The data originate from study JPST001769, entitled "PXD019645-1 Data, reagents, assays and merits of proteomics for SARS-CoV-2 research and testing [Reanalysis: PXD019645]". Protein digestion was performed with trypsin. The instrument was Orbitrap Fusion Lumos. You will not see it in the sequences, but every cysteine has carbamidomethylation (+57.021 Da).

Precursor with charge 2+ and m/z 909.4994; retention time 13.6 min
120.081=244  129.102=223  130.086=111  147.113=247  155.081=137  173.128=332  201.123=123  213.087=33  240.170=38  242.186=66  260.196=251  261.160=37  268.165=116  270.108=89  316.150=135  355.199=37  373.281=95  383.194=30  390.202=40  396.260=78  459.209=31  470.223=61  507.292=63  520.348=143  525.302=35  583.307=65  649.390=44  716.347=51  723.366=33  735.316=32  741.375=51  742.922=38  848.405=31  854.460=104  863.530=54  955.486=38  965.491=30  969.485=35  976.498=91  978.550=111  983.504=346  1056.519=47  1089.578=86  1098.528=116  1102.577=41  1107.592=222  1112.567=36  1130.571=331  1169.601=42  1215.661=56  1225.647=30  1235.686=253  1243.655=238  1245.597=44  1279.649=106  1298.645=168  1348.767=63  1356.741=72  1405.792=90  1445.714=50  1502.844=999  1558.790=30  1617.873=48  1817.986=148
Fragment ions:
120.081  immonium F
129.102  y1-H2O
130.086  y1-NH3
147.113  y1
155.081  int. PG
173.128  a2
201.123  b2
213.087  int. DP
242.186  y2-H2O
260.196  y2
261.160  int. FL
268.165  int. PGL
270.108  int. DPG
316.150  b3
373.281  y3
383.194  int. IDPG
390.202  int. LEF
396.260  int. PGLK
459.209  int. EDTL
470.223  b5
520.348  y4
525.302  int. PGLKE
583.307  b6
649.390  y5
723.366  b13++
742.922  y13-H2O++
863.530  y7
978.550  y8
1056.519  b10
1089.578  y9-H2O
1107.592  y9
1169.601  b11
1235.686  y10
1298.645  b12
1348.767  y11
1405.792  y12
1445.714  b13
1502.844  y13
1558.790  b14
1617.873  y14
1817.986  prec
Leading candidate: SIDPGLKEDTLEFLIK [almost certain, 99%]
PTMs: none
Mass error: +1.1 ppm
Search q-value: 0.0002
Measured neutral mass: 1816.984 Da
Residues whose order the peaks leave open: S1-I2